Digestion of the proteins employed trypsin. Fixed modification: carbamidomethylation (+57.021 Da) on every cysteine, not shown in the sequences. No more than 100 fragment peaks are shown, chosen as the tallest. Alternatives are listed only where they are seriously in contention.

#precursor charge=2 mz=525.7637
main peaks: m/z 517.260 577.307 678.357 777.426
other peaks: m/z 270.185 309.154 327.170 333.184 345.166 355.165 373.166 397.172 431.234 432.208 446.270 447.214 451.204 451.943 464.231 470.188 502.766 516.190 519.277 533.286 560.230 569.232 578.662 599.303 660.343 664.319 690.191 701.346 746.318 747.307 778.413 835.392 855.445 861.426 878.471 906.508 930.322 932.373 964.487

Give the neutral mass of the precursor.
A neutral mass of 1049.513 Da follows from (m/z − 1.00728) × 2.

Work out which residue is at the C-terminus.
R = arginine.

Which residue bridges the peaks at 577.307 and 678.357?
It works out to 101.050, which fits threonine (T) (residue mass 101.048).

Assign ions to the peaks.
678.357 -> y6, 577.307 -> y5, 777.426 -> y7, 446.270 -> y4, 660.343 -> y6-H2O, 373.166 -> b4, 431.234 -> y8-NH3 2+, 333.184 -> y3, 355.165 -> b4-H2O, 878.471 -> y8

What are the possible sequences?
DGTVTMITGR
How sure: 99%

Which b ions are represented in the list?
b4.

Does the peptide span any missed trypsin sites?
Count: 0.

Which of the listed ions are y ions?
y3, y4, y5, y6, y7 and y8.

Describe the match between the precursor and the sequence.
The m/z should be 525.7660 in theory, so the error is -4.5 ppm.